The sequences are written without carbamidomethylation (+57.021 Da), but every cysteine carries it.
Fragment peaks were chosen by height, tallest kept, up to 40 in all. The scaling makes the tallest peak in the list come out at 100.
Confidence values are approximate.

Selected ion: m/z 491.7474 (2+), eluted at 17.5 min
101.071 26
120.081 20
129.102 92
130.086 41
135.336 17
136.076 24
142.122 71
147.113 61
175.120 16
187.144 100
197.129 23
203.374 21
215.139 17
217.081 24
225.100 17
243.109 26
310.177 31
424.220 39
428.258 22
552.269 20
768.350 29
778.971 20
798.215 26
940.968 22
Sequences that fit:
1. ITSEQNYK 0.99
PTMs: none; Molecular formula: C42H67N11O16; Calculated mass: 981.4767 Da; Mass error: +3.6 ppm; Intensity explained: 66%; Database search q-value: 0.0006; Precursor neutral mass: 981.480 Da; Order not shown by the fragments: I1-T2, S3-Q5
Peak assignments:
147.11  y1
310.18  y2
424.22  y3
768.35  y6
215.14  b2
129.10  y1-H2O
130.09  y1-NH3
197.13  b2-H2O
187.14  a2
217.08  internal-SE
243.11  internal-QN
101.07  immonium Q
136.08  immonium Y

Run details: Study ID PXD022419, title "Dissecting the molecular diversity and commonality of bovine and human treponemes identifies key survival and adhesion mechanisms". Conditions of this sample: material: cell pellet. The peptides come from proteins digested with trypsin. Instrument = Q Exactive.